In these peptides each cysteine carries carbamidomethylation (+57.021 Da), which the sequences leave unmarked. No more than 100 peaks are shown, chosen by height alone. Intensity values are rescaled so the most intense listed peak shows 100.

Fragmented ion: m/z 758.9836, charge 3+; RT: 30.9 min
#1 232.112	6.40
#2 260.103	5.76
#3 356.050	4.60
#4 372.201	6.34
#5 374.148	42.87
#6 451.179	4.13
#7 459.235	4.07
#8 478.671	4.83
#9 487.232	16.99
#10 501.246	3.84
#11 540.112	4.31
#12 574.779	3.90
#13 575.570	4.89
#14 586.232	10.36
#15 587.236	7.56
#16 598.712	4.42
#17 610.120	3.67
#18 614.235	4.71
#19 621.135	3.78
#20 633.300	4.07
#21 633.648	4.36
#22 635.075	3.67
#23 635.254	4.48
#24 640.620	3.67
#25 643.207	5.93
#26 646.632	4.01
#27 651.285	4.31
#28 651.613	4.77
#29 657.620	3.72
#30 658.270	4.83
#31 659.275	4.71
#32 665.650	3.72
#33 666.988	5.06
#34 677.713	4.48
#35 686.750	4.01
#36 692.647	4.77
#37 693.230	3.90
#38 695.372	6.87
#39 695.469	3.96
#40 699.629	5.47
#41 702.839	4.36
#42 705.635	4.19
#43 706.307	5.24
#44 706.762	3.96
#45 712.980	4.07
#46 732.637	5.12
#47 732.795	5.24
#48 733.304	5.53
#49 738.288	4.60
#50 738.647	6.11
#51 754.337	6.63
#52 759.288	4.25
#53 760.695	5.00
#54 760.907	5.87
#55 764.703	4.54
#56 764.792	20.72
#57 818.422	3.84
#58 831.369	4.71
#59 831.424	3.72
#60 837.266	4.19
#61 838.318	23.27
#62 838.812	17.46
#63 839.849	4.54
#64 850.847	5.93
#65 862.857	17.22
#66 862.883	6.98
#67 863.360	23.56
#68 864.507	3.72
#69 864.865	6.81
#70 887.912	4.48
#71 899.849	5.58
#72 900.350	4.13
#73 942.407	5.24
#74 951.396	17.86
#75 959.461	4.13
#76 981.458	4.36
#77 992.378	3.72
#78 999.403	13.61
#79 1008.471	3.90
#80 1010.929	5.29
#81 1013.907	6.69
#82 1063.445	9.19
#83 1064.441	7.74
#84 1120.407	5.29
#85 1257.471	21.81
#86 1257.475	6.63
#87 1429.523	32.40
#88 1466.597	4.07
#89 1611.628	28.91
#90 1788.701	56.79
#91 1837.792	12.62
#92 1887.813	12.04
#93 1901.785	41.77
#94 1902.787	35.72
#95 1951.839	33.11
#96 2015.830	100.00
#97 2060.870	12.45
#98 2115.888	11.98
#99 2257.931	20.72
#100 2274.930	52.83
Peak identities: y(17) 2015.830, y(15) 1788.701, precursor 2274.930, b(3) 374.148, y(16) 1901.785, y(16) M+1 1902.787, y(17)-CH4SO 1951.839, y(12) 1429.523, y(14)-CH4SO 1611.628, y(14) 2+ 838.318, y(13) 2+ 764.792, y(16) 2+ 951.396, b(4) 487.232, y(17)-H2O 2+ 999.403, y(16)-CH4SO 1837.792, y(10) 1257.475, a(2) 232.112, b(2) 260.103, y(9) 1120.407, y(13)-CH4SO 2+ 732.795, y(5) 658.270, y(18) 3+ 705.635, a(4) 459.235, y(11) 2+ 686.750
Putative peptide: CVNIIM(+15.99)VGDHGM(+15.99)EEAHCDR
Certainty: 0.99
Theoretical neutral mass: 2273.9286 Da
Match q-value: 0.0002
Precursor neutral mass: 2273.929 Da

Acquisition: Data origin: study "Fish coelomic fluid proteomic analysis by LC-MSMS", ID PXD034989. Digest: trypsin. Spectra from timsTOF Pro.